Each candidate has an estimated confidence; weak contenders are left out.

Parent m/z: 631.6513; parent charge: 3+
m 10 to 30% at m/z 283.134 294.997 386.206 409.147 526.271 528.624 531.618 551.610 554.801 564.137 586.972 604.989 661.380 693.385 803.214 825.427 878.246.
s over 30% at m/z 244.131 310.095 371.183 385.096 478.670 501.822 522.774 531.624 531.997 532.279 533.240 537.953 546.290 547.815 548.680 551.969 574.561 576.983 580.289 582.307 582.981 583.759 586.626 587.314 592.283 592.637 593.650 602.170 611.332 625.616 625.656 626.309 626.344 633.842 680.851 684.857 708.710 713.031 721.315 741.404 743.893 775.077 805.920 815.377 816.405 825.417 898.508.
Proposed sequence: DKYNAEKPKNAIHTYT
Confidence: very likely, 90%
Formula: C84H129N23O27
Intensity explained: 23%
Protein: Catalase (Cat, P24270)
Location: 498-513
Taxon: Mus musculus
Neutral mass: 1891.932 Da
Peaks accounted for:
244.13 → b2
283.13 → y2
522.77 → y9++
592.28 → b5
625.66 → prec-H2O+++
661.38 → internal PKNAIH
721.32 → b6
743.89 → y13++
805.92 → b14++
816.41 → y14-H2O++
825.42 → y14++

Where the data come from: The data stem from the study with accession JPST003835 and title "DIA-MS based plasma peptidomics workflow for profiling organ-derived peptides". Sample: Mus musculus. The sample: material: liver; extract: endogenous peptide extract. Digestion enzyme: none used. The instrument was timsTOF HT.